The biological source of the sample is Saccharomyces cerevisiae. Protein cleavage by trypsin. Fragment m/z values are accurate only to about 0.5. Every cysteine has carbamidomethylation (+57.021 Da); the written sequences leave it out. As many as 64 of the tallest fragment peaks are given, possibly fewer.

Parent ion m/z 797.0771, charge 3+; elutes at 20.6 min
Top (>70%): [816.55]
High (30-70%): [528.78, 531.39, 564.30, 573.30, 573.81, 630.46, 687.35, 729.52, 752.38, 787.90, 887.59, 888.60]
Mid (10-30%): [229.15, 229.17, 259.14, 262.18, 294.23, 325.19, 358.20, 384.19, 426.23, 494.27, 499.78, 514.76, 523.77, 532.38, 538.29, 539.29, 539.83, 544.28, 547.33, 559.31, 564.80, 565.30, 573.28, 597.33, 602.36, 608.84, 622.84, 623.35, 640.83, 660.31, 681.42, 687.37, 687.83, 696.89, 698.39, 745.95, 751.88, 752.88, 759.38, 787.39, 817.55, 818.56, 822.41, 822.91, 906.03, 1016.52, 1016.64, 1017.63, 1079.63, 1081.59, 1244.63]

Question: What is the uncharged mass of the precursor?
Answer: 2388.209 Da [(m/z − 1.00728) × 3].

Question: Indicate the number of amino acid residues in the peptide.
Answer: The peptide has 23 residues.

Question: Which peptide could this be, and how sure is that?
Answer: VESTYGHNVSAVEEASVVLLGTK (99%)

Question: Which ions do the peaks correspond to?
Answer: 229.17 = b2, 494.27 = b9^2, 531.39 = y5, 532.38 = y5 isotope, 564.30 = b11-18^2 or y11-18^2, 573.28 = b11^2 or y11^2, 622.84 = b12^2 or y12^2, 630.46 = y6, 687.35 = b13^2, 729.52 = y7, 751.88 = b14^2 or y15^2, 787.39 = b15^2, 816.55 = y8, 817.55 = y8 isotope, 887.59 = y9, 888.60 = y9 isotope, 1016.64 = y10, 1244.63 = b12

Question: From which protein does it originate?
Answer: Pyrroline-5-carboxylate reductase (PRO3, P32263), residues 69 to 91.

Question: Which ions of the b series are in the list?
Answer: b2, b9, b12, b13 and b15.

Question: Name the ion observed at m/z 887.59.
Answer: m/z 887.59 represents y9, namely the last 9 residues (ASVVLLGTK), charge 1+.

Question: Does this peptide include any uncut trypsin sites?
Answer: It has none.